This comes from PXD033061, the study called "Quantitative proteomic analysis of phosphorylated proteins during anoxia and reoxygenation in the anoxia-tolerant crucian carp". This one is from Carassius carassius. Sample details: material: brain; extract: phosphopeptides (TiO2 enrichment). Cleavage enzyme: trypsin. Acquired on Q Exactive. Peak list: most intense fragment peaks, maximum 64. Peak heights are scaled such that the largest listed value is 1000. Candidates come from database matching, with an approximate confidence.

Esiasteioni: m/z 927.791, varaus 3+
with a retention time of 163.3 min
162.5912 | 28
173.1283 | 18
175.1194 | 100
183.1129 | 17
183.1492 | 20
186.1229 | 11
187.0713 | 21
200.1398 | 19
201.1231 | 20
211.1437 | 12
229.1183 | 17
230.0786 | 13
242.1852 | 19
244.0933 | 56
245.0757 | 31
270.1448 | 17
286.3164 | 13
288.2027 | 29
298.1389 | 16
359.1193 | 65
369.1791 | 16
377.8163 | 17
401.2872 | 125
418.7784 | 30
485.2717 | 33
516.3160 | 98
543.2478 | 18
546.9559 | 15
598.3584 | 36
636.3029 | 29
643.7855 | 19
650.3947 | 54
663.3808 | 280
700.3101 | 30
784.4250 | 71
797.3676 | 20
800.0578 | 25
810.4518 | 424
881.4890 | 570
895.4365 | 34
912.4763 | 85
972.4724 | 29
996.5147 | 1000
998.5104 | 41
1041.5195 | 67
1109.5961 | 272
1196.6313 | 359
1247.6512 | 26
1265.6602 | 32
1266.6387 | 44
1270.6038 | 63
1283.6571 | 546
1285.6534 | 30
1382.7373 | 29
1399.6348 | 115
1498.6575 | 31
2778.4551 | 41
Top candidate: LKENLGEGAENDEVSSLDAFFDLIR, firm
Modified residues: none
Monoisotopic mass: 2780.3505 Da
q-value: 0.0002
Neutral mass: 2780.351 Da
Order taken from the database: L1-K2, E3-N4, G6-E7, G8-A9, N11-D12
Explained peaks:
175.1194: y1
288.2027: y2
401.2872: y3
516.3160: y4
663.3808: y5
810.4518: y6
881.4890: y7
996.5147: y8
1109.5961: y9
1196.6313: y10
1283.6571: y11
1382.7373: y12
242.1852: b2
485.2717: b4
598.3584: b5
784.4250: b7
912.4763: b9
1041.5195: b10
1270.6038: b12
1399.6348: b13
700.3101: b13^2
1265.6602: y11-18
1266.6387: y11-17
895.4365: b9-17
173.1283: int(SL-28)
183.1129: int(SL-18)
187.0713: int(GE)
201.1231: int(SL)
229.1183: int(EV)
230.0786: int(ND)
244.0933: int(EN)
245.0757: int(DE)
359.1193: int(END)